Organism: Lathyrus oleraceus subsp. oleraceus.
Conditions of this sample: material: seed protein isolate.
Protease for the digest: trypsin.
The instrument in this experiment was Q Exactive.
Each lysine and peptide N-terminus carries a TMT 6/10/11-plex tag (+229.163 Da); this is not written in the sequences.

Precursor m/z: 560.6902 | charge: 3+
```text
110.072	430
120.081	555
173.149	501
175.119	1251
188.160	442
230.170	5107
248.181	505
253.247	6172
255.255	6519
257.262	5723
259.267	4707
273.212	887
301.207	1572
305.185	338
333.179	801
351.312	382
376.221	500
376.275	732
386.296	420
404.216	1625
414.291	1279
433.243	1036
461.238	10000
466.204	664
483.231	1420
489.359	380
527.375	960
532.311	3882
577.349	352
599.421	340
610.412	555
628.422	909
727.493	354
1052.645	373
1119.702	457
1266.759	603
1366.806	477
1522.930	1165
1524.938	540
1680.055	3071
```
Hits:
1) AILTVLKPND[-18.0106]R, 85%
Mods: dehydration on D10
Formula: C71[13C]8H136N18[15N]2O19
Error: -0.7 ppm
Bond coverage: 7 of 10
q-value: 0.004
Precursor neutral mass: 1679.049 Da
Residues the ladder does not order: L6-K7, P8-D10
Fragment assignments: 175.119: y1, 483.231: y4, 1052.645: y7, 577.349: y8²⁺, 301.207: b1, 414.291: b2, 527.375: b3, 628.422: b4, 727.493: b5, 599.421: b7²⁺, 466.204: y4-NH3, 610.412: b4-H2O, 273.212: a1, 386.296: a2, 1680.055: precursor, 230.170: intact tag